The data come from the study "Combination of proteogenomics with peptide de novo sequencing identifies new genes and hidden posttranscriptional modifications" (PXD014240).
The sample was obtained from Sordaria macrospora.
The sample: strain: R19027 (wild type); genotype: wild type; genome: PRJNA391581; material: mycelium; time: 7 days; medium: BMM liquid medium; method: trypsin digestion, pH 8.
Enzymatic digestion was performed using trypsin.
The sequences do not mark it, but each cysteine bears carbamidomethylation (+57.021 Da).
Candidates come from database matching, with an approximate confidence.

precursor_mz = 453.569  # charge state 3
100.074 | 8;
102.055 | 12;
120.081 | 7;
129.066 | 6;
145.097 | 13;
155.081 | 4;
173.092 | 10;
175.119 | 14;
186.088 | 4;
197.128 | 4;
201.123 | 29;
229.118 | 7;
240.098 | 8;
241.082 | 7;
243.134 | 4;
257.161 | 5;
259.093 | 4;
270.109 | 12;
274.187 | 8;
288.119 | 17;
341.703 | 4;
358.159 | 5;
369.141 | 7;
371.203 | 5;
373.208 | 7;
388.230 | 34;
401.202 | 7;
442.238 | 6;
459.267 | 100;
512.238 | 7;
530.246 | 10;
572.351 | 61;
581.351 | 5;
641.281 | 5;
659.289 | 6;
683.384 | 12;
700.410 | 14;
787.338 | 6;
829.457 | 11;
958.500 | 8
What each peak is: 175.119 -> y1 +R, 274.187 -> y2 +V, 388.230 -> y3 +N, 459.267 -> y4 +A, 572.351 -> y5 +L, 700.410 -> y6 +Q, 829.457 -> y7 +E, 958.500 -> y8 +E, 173.092 -> b2 +AT, 288.119 -> b3 +D, 401.202 -> b4 +L, 530.246 -> b5 +E, 659.289 -> b6 +E, 257.161 -> y2-NH3, 371.203 -> y3-NH3, 442.238 -> y4-NH3, 683.384 -> y6-NH3, 155.081 -> b2-H2O, 270.109 -> b3-H2O, 512.238 -> b5-H2O, 641.281 -> b6-H2O, 145.097 -> a2, 373.208 -> a4, 186.088 -> int AN, 201.123 -> int DL-CO, 229.118 -> int DL, 241.082 -> int EE-H2O, 243.134 -> int LE, 259.093 -> int EE, 358.159 -> int DLE, 102.055 -> immonium E
Possible peptides:
1. ATDLEEQLANVR	0.99
Explained intensity: 89% | Cleavages seen: 10 of 11 | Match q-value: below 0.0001 | Measured neutral mass: 1357.685 Da